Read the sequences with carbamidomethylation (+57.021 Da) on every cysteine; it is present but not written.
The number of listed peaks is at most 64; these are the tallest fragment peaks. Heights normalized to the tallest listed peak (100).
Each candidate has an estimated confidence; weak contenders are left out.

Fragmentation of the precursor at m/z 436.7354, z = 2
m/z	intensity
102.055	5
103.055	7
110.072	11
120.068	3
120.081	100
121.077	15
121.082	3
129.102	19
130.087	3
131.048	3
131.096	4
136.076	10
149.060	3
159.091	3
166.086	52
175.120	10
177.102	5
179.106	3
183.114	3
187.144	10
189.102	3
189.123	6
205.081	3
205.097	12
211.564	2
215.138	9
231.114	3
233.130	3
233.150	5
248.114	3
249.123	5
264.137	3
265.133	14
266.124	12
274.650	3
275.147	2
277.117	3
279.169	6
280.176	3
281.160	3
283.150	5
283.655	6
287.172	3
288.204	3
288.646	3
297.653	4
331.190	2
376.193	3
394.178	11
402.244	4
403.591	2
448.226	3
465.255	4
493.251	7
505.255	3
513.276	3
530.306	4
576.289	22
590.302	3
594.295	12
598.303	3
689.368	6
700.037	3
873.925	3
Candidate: AGHQVTLF (confidence 98%)
Mods: none | Calculated monoisotopic mass: 871.4552 Da | Backbone bonds with an ion: 5 of 7 | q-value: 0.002 | Precursor neutral mass: 871.456 Da | Specificity: one end was not made by the enzyme
Peak annotations:
- imm(F), 120.081
- y1, 166.086
- b6-18, 576.289
- b3, 266.124
- b6, 594.295
- imm(H), 110.072
- b4, 394.178
- TL-28 internal, 187.144
- TL internal, 215.138
- b5, 493.251
- y2, 279.169
- b7-18, 689.368
- a5, 465.255
- b6(2+), 297.653
- imm(F)+i, 121.082
- b3-18, 248.114
- b6-18(2+), 288.646

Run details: The biological material was derived from Physcomitrium patens. Conditions of this sample: material: protonema; treatment: high light; time: 1 h; mixed genotypes: wild type background (plastid roGFP2 sensor line) and gr1 knockout. Digestion of the proteins employed trypsin. Data were collected with HCD fragmentation on Q Exactive.